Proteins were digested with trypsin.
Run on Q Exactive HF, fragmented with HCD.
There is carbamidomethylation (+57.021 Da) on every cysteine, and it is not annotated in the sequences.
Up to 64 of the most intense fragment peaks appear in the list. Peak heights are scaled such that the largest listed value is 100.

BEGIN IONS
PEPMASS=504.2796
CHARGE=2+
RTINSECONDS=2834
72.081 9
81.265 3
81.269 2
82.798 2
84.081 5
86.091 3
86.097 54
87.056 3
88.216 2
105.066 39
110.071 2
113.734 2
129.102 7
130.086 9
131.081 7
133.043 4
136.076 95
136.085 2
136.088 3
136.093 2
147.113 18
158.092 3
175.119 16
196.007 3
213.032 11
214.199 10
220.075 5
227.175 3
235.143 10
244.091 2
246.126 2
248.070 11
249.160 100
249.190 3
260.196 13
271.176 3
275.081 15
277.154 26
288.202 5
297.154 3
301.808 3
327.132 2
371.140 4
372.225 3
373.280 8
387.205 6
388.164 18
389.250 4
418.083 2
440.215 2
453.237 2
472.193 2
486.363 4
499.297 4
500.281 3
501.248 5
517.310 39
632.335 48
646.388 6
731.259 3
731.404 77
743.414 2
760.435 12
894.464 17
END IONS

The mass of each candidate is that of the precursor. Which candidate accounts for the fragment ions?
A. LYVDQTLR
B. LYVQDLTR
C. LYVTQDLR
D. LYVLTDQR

Pick A, LYVDQTLR. The number of matched b and y ions is 8 for A, 6 for B, 6 for C and 5 for D.

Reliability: 99%
Assignments:
imm V	72.081
imm L/I	86.097
imm Y	136.076
y1-NH3	158.092
y1	175.119
int. DQ	244.091
a2	249.160
y2-NH3	271.176
b2	277.154
y2	288.202
y3-NH3	372.225
y3	389.250
y4-H2O	499.297
y4-NH3	500.281
y4	517.310
y5	632.335
y6	731.404
y7	894.464